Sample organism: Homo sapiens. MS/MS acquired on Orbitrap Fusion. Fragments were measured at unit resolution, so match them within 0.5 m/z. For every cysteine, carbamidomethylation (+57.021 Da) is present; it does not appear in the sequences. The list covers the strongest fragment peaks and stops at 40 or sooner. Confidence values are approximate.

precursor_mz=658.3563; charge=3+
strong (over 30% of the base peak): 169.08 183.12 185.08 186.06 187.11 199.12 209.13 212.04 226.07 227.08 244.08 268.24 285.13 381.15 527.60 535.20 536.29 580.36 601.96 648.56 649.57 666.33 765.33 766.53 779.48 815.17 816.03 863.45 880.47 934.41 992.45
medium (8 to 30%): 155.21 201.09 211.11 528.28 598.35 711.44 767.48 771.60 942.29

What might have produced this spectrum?
  ANVIHATVTSVTLHSTEGK[Label:13C(6)15N(2)] | 0.99

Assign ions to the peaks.
155.21 → y1
169.08 → b2-NH3
186.06 → b2
212.04 → y2
268.24 → b5²⁺
285.13 → b3
535.20 → b5
666.33 → y6
766.53 → b15²⁺
779.48 → y7
880.47 → y8

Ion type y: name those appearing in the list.
y1, y2, y6, y7 and y8.

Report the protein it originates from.
Prenylcysteine oxidase 1-like (PCYOX1L, Q8NBM8), residues 259 to 277.

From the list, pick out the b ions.
b2, b3, b5 and b15.